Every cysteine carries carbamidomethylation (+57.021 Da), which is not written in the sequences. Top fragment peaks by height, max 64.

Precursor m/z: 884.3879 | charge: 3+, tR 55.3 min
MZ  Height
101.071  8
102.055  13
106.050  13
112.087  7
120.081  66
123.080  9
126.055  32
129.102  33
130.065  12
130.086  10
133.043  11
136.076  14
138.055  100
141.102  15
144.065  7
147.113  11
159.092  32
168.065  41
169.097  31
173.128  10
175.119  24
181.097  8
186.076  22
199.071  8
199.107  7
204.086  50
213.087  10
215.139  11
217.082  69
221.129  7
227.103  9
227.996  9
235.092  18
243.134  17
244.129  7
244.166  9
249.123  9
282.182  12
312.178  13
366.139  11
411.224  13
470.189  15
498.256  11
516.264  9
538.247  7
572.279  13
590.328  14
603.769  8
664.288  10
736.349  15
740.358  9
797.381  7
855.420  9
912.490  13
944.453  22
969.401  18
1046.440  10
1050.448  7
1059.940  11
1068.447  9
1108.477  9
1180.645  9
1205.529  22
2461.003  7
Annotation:
101.071	imm Q
102.055	imm E
106.050	y(1)
120.081	imm F
159.092	imm W
217.082	y(2)-H2O
221.129	a(2)
235.092	y(2)
249.123	b(2)
282.182	PAI internal
411.224	PAIE internal
498.256	y(5)-H2O
516.264	y(5)
740.358	b(6)
797.381	b(7)
944.453	b(8)
969.401	b(16)++
1059.940	b(18)-NH3++
1068.447	b(18)++
1108.477	y(10)
1205.529	y(11)
Best candidate: FTDKFTGFWDSNPEDQPTPAIES with a sodium ion in place of a proton (+21.982 Da) (unlocalised)
Reliability: 40%
Next best: none of these 60%

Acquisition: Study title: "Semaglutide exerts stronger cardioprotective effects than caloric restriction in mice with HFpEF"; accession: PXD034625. The analysed material came from Mus musculus. Experimental condition: material: blood plasma. Cleaved with trypsin. Fragmentation | HCD.